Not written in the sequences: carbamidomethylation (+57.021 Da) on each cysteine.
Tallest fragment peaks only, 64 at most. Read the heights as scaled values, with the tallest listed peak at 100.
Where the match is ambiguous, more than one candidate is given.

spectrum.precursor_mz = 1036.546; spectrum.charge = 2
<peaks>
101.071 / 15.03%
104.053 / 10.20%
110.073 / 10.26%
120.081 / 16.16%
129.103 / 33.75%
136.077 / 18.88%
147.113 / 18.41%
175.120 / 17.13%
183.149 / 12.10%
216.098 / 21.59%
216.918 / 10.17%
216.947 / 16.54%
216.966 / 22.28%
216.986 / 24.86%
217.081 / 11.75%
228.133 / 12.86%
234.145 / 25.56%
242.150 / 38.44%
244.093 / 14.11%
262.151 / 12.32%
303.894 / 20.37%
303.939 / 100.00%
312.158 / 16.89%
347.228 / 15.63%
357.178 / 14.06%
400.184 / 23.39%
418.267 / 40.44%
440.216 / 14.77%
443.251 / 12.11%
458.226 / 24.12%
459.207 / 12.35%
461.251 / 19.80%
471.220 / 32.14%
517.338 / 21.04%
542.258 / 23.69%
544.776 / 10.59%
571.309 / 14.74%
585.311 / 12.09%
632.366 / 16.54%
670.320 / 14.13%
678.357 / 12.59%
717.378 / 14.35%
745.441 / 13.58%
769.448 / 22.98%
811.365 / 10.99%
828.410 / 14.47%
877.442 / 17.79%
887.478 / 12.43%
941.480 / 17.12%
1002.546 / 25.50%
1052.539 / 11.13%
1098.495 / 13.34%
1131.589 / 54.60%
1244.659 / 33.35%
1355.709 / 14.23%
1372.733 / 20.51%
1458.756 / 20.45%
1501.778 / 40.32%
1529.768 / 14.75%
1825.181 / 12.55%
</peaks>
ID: LQDTLEQIEEQLDVALSK
Confidence: 0.99
Alternative assignments: none
Modifications: none | Calculated mass: 2071.0685 Da | Bond coverage: 15 of 17 | Precursor neutral mass: 2071.077 Da | Residues whose order the peaks leave open: L1-Q2, E10-Q11
What each peak is: [(101.07, "Imm-Q"), (129.10, "y1-H2O"), (147.11, "y1"), (216.10, "int QD-CO"), (217.08, "int DT"), (234.15, "y2"), (242.15, "b2"), (244.09, "int QD"), (347.23, "y3"), (357.18, "b3"), (418.27, "y4"), (440.22, "b4-H2O"), (458.23, "b4"), (459.21, "int DTLE"), (517.34, "y5"), (571.31, "b5"), (632.37, "y6"), (678.36, "y12-NH3²⁺"), (745.44, "y7"), (828.41, "b7"), (1002.55, "y9"), (1052.54, "b9-H2O"), (1131.59, "y10"), (1355.71, "y12-NH3"), (1372.73, "y12"), (1501.78, "y13")]

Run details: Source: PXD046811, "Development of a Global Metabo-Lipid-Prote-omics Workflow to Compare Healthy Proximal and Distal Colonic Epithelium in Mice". The sample was obtained from Mus musculus. Conditions of this sample: genotype: wild type; health: healthy. Protein cleavage by trypsin. Tandem mass spectra were obtained on Q Exactive HF-X by means of HCD fragmentation.